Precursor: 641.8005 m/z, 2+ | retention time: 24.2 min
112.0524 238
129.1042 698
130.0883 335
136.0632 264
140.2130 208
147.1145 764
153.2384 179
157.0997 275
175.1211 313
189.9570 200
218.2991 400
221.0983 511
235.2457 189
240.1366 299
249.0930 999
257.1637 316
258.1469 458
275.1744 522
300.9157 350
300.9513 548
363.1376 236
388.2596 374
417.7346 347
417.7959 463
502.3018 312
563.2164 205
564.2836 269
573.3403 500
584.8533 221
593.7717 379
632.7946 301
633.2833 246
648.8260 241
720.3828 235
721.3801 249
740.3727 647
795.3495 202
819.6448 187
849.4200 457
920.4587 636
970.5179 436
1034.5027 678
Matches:
  M[+15.9949]TNAEM[+15.9949]ANIQK | 99%
Modifications: oxidation on M1 and oxidation on M6
Formula: C50H87N15O20S2
Calculated monoisotopic mass: 1281.5693 Da
Backbone bonds with an ion: 9 of 10
Stretches of unproven order: M1-T2
Peak identities:
129.10 y1-H2O
130.09 y1-NH3
147.11 y1
221.10 a2
249.09 b2
257.16 y2-H2O
258.15 y2-NH3
275.17 y2
363.14 b3
388.26 y3
502.30 y4
563.22 b5
573.34 y5
632.79 p-H2O(2+)
633.28 p-NH3(2+)
720.38 y6
849.42 y7
920.46 y8
1034.50 y9

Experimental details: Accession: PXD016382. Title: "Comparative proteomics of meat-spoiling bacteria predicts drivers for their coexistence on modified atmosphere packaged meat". Proteolysis: trypsin. Fragmentation by HCD; spectra measured on Q Exactive HF-X.